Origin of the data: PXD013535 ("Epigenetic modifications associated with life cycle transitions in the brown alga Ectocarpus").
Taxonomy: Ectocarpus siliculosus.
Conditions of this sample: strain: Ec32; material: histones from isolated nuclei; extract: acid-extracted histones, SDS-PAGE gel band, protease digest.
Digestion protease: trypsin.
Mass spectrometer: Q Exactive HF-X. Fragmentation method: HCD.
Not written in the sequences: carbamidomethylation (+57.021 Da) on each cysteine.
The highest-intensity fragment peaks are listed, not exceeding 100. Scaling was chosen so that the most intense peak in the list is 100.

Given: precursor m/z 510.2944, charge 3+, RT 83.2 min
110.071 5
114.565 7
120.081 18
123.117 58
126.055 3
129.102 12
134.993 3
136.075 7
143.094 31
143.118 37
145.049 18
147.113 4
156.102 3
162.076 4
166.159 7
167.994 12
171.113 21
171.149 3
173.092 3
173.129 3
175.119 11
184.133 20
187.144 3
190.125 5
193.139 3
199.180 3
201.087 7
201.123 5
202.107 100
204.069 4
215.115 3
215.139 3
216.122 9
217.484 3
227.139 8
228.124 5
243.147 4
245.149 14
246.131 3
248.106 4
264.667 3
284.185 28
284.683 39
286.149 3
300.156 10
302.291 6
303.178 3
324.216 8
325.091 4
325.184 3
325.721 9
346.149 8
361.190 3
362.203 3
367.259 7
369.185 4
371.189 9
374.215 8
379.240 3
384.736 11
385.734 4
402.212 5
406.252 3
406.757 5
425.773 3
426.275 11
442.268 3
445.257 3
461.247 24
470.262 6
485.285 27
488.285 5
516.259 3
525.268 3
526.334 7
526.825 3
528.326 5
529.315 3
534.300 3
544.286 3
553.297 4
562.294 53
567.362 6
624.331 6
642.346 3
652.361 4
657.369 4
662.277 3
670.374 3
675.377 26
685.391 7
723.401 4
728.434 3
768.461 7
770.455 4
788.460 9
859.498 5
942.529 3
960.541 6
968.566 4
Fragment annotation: 175.12: y1+ | 303.18: y2+ | 374.22: y3+ | 461.25: y4+ | 562.29: y5+ | 675.38: y6+ | 788.46: y7+ | 859.50: y8+ | 960.54: y9+ | 171.11: b2+ | 300.16: b3+ | 371.19: b4+ | 470.26: b5+ | 670.37: b7+ | 286.15: y2-NH3+ | 544.29: y5-H2O+ | 657.37: y6-H2O+ | 770.46: y7-H2O+ | 385.73: y7-H2O++ | 942.53: y9-H2O+ | 652.36: b7-H2O+ | 723.40: b8-H2O+ | 143.12: a2+ | 442.27: a5+
Peptide call: AVEAVVTALLTSAQR
Probability: 99%
Alternative assignments: none found
Modifications: none
Molecular formula: C66H117N19O22
Calculated mass: 1527.8621 Da
Precursor error: -0.4 ppm
Share of listed intensity explained: 28%
Bond coverage: 13 of 14
Species: Ectocarpus siliculosus
Precursor neutral mass: 1527.861 Da